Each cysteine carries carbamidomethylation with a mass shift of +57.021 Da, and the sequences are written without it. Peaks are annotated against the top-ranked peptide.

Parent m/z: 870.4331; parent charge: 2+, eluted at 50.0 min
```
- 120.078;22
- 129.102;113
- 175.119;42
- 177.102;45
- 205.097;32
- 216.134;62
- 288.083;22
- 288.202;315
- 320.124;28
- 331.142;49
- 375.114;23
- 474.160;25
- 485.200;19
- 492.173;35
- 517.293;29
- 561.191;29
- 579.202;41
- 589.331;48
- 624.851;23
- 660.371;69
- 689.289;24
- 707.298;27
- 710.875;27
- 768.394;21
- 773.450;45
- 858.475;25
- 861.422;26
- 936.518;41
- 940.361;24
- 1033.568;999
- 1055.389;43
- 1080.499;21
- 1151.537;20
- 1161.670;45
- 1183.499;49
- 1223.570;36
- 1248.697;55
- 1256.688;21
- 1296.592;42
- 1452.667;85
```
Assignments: 175.119 -> y1 +R, 288.202 -> y2 +L, 589.331 -> y5 +SVD, 660.371 -> y6 +A, 773.450 -> y7 +L, 936.518 -> y8 +Y, 1033.568 -> y9 +P, 1161.670 -> y10 +K, 1248.697 -> y11 +S, 624.851 -> y11++, 710.875 -> y13++ +GD, 768.394 -> y14++ +D, 205.097 -> b2 +GF, 320.124 -> b3 +D, 492.173 -> b5 +GD, 579.202 -> b6 +S, 707.298 -> b7 +K, 1080.499 -> b10 +PYL, 1151.537 -> b11 +A, 1452.667 -> b14 +SVD, 474.160 -> b5-H2O, 561.191 -> b6-H2O, 689.289 -> b7-H2O, 177.102 -> a2, 861.422 -> prec-H2O++, 216.134 -> int(SK), 288.083 -> int(DGD), 375.114 -> int(DGDS)
Interpretation: GFDGDSKPYLASVDLR (0.99)
PTMs: none | Elemental formula: C77H118N20O26 | Precursor mass error: -0.6 ppm | Intensity explained: 83% | Cleavages seen: 11 of 15 | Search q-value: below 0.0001 | Species: Sordaria macrospora | Neutral mass: 1738.852 Da | Termini: one end was not made by the enzyme | Residues whose order the peaks leave open: G1-F2, G4-D5, S12-D14

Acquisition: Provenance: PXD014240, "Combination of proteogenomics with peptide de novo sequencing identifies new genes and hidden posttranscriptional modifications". Sampled organism(s): Sordaria macrospora. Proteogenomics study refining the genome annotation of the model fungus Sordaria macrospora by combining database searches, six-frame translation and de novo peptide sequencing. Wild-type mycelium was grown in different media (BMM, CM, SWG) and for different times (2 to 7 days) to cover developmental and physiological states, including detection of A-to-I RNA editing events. Conditions of this sample: strain: R19027 (wild type); genotype: wild type; genome: PRJNA391581; material: mycelium; time: 7 days; medium: BMM liquid medium; method: trypsin digestion, pH 8. Peptides were produced with trypsin as the protease.